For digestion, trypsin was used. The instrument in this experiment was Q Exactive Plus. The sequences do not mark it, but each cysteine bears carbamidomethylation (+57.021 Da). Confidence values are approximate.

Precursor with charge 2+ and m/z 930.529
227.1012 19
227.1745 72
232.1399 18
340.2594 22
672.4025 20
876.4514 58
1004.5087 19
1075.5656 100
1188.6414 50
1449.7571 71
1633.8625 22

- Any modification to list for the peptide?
  No, there is none to report.

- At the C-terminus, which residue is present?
  Arginine, R.

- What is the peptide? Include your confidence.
  ILLANFLAQTEALMVGR
Probability: 90%

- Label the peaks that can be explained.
  227.1745  b2
232.1399  y2
340.2594  b3
672.4025  b6
876.4514  y8
1004.5087  y9
1075.5656  y10
1188.6414  y11
1449.7571  y13
1633.8625  y15

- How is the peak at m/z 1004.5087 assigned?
  The peak at m/z 1004.5087 is y9: the last 9 residues (QTEALMVGR), charge 1+.

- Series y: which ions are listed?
  y2, y8, y9, y10, y11, y13 and y15.